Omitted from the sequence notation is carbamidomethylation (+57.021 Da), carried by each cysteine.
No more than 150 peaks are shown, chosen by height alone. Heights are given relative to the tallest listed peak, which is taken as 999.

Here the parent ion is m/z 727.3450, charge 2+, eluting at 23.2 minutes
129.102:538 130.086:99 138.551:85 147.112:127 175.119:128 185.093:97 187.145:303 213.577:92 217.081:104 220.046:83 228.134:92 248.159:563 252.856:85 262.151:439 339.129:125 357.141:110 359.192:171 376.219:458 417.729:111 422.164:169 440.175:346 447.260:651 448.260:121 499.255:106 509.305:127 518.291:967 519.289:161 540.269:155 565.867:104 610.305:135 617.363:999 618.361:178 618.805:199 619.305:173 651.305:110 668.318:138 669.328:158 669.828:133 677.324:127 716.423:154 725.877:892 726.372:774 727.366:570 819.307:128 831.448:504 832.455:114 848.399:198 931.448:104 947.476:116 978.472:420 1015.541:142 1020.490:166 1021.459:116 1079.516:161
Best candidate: ESGTTM[Oxidation]DVVAAQTK
Confidence: very high, 99%
Modifications: oxidation on M6
Mass error: -0.8 ppm
Share of listed intensity explained: 51%
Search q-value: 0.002
Protein match: Triosephosphate isomerase, cytosolic (GSMUA_02450.1, A0A804LAV6)
Order taken from the database: E1-S2, G3-T4
Ions assigned:
  617.363 y6
  518.291 y5
  447.260 y4
  248.159 y2
  129.102 y1-H2O
  831.448 y8
  376.219 y3
  978.472 y9
  618.361 y6 isotope
  359.192 y3-NH3
  1079.516 y10
  540.269 y10 2+
  716.423 y7
  1015.541 y10-CH4SO
  610.305 y12-H2O 2+
  819.307 b8-H2O
  147.112 y1
  448.260 y4 isotope
  832.455 y8 isotope
  357.141 b4-H2O
  217.081 b2
  130.086 y1-NH3

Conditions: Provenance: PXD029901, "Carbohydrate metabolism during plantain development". The sample was prepared from Musa AAB Group. Fruit pulp proteomes of two plantain banana cultivars were followed from bunch emergence to maturity to study starch and sugar synthesis and breakdown. Five plants per cultivar were sampled repeatedly, one fruit per plant, at successive weeks after bunch emergence (6 to 12 weeks analysed by proteomics), combined with metabolite quantification and flux modelling. Recorded for this sample: material: fruit pulp; extract: phenol extraction, ammonium acetate precipitation, tryptic digest. Proteins were cut into peptides with trypsin. Recorded on Q Exactive.